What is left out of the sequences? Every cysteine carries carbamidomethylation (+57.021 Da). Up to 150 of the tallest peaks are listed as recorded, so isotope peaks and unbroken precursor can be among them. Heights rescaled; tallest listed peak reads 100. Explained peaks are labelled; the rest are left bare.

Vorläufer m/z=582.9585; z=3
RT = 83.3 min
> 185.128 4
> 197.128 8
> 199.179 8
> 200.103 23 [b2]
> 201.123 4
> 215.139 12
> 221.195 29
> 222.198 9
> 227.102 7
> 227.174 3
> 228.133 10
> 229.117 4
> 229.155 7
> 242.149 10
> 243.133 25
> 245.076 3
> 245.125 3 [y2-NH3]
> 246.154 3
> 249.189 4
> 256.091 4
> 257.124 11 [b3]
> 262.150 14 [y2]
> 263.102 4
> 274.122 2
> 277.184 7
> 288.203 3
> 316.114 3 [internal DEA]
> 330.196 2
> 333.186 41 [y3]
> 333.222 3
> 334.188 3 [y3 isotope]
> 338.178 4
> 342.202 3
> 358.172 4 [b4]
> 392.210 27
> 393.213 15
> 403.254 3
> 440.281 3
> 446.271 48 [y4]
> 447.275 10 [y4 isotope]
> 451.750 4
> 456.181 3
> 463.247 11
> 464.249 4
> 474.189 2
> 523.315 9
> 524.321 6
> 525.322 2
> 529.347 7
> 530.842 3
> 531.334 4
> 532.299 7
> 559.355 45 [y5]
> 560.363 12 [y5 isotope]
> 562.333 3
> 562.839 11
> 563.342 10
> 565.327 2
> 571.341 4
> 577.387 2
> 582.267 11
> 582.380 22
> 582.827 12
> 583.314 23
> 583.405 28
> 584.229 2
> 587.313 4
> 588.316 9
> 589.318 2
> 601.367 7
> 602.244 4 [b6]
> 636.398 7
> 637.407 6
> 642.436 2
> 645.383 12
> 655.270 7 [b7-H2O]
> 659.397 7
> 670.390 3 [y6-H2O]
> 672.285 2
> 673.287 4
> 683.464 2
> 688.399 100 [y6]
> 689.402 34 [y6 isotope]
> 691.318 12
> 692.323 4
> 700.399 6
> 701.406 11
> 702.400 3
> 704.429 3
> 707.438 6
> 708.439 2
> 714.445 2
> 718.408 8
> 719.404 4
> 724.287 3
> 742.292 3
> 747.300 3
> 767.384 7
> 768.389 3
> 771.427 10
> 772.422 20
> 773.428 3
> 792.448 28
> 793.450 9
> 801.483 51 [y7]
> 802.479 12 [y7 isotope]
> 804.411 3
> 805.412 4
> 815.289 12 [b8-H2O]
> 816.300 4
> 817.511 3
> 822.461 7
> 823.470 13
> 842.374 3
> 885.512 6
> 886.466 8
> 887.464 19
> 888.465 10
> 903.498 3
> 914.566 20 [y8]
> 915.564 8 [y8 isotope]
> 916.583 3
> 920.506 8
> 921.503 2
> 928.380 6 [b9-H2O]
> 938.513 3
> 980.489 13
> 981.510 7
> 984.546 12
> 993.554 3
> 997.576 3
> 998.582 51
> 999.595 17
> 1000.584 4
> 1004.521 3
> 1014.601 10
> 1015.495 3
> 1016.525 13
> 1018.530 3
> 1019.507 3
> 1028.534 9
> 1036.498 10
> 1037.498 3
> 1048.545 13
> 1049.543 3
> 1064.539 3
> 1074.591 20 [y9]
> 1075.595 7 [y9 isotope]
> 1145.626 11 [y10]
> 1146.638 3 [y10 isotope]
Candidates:
1) (+43.01)-GVGTDEACLIEILASR: secure
PTMs: carbamylation on the N-terminus | Precursor mass error: -4.6 ppm | Bond coverage: 12 of 15 | Protein's organism: Homo sapiens

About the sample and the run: Species of origin: Homo sapiens. Conditions of this sample: strain: BT-474; material: cultured breast cancer cells; extract: full proteome, hydrophilic strong anion exchange fractionation; fraction: 13. Digestion: trypsin. Fragmented using HCD.